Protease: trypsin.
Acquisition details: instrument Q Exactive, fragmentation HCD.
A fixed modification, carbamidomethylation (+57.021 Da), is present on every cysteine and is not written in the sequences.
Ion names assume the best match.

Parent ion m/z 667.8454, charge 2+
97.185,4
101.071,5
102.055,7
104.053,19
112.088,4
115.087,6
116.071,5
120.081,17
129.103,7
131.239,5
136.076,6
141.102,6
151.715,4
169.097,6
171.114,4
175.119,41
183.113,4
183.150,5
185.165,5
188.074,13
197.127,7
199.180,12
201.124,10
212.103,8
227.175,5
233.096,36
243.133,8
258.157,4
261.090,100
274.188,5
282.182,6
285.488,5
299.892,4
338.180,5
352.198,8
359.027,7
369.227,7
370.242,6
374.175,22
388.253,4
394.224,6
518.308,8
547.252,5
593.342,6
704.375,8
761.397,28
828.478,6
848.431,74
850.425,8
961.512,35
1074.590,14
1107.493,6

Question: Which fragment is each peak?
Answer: 175.119: y1, 274.188: y2, 518.308: y4, 704.375: y6, 761.397: y7, 848.431: y8, 961.512: y9, 1074.590: y10, 261.090: b2, 374.175: b3, 370.242: y3-NH3, 233.096: a2, 183.113: LS-H2O internal, 199.180: LL-CO internal, 201.124: LS internal, 227.175: LL internal, 243.133: EL internal, 102.055: immonium E, 104.053: immonium M, 112.088: immonium R-NH3

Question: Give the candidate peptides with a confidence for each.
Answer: MELLSGGEMLVR
Assignment confidence: confident, 99%